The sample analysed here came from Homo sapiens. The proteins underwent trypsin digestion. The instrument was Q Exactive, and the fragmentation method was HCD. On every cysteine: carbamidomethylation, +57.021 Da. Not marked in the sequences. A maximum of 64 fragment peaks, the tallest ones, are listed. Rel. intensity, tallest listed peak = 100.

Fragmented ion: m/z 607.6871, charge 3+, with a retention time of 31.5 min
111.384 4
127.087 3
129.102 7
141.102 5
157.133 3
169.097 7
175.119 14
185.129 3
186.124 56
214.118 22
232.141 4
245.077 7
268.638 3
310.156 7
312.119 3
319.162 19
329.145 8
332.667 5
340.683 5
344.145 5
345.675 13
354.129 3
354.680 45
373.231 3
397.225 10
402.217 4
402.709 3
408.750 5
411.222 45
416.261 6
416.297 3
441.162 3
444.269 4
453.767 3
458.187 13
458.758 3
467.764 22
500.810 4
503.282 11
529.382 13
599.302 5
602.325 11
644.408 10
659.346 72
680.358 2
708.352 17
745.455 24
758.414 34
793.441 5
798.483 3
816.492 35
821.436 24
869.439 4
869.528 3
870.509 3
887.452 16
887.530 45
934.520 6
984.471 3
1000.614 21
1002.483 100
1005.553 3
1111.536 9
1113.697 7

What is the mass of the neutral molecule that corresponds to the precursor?
1820.039 Da, the result of (m/z minus 1.00728) times 3.

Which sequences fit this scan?
QRHNTALLAATDLLKR
Probability: 99%

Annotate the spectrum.
175.119 y_1 | 416.297 y_3 | 529.382 y_4 | 644.408 y_5 | 745.455 y_6 | 373.231 y_6^2 | 816.492 y_7 | 408.750 y_7^2 | 887.530 y_8 | 444.269 y_8^2 | 1000.614 y_9 | 500.810 y_9^2 | 1113.697 y_10 | 268.638 b_4^2 | 319.162 b_5^2 | 708.352 b_6 | 354.680 b_6^2 | 821.436 b_7 | 411.222 b_7^2 | 934.520 b_8 | 467.764 b_8^2 | 1005.553 b_9 | 503.282 b_9^2 | 798.483 y_7-H2O | 870.509 y_8-NH3 | 310.156 b_5-H2O^2 | 345.675 b_6-H2O^2 | 402.217 b_7-H2O^2 | 402.709 b_7-NH3^2 | 458.758 b_8-H2O^2 | 680.358 a_6 | 793.441 a_7 | 157.133 int AL-CO | 185.129 int AL

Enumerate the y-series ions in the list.
y1, y3, y4, y5, y6, y7, y8, y9 and y10.